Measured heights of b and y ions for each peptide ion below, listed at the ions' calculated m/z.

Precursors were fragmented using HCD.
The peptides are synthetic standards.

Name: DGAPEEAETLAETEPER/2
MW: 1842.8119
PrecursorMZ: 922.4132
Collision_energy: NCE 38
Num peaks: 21
173.056 37 b2
175.119 33 y1
244.093 16 b3
304.162 1 y2
341.146 4 b4
401.214 94 y3
530.257 17 y4
599.231 5 b6
631.305 49 y5
670.268 1 b7
752.344 6 y13++
760.347 44 y6
800.870 4 y14++
831.384 100 y7
944.468 54 y8
1045.516 91 y9
1174.559 63 y10
1245.596 65 y11
1374.638 37 y12
1503.681 16 y13
1600.734 12 y14

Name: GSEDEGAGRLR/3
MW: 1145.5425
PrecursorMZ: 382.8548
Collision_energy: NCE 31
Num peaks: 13
145.061 16 b2
175.119 15 y1
251.166 6 y4++
286.685 6 y5++
288.203 7 y2
315.196 60 y6++
379.717 97 y7++
437.230 100 y8++
501.326 2 y4
501.752 66 y9++
545.268 3 y10++
572.363 1 y5
629.384 4 y6

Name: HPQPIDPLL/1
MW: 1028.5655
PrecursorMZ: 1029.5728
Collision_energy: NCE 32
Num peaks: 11
235.119 79 b2
245.186 10 y2
342.239 66 y3
363.178 73 b3
457.266 33 y4
573.314 13 b5
667.403 100 y6
688.341 93 b6
795.461 15 y7
892.514 25 y8
898.478 13 b8

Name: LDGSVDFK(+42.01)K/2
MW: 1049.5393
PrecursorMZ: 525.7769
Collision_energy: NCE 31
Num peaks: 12
147.113 8 y1
229.118 46 b2
286.140 9 b3
317.218 27 y2
339.695 1 y5++
373.172 4 b4
464.287 26 y3
579.314 48 y4
678.382 36 y5
765.414 14 y6
822.436 100 y7
937.463 76 y8

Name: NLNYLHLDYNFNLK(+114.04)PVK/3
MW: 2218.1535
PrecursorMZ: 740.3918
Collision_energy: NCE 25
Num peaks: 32
147.113 15 y1
228.134 31 b2
342.177 9 b3
343.234 45 y3
406.753 4 y6++
480.287 9 y7++
505.241 5 b4
573.783 4 b9++
585.372 25 y4
618.325 5 b5
630.804 8 b10++
698.456 17 y5
704.338 9 b11++
761.360 4 b12++
801.425 19 y12++
812.499 36 y6
817.902 7 b13++
857.967 15 y13++
868.468 7 b7
938.971 9 b14++
939.499 28 y14++
959.567 17 y7
983.495 15 b8
987.497 7 b15++
996.521 100 y15++
1037.031 5 b16++
1053.062 7 y16++
1073.610 7 y8
1146.558 10 b9
1260.601 16 b10
1351.700 6 y10
1407.669 4 b11

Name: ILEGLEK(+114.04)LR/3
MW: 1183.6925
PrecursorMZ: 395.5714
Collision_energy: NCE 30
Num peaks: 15
175.119 42 y1
227.175 28 b2
265.674 3 y3++
288.203 64 y2
330.195 4 y4++
356.218 6 b3
386.737 16 y5++
413.239 13 b4
415.248 5 y6++
530.341 79 y3
536.311 4 y8++
659.383 100 y4
772.468 38 y5
829.489 100 y6
958.532 21 y7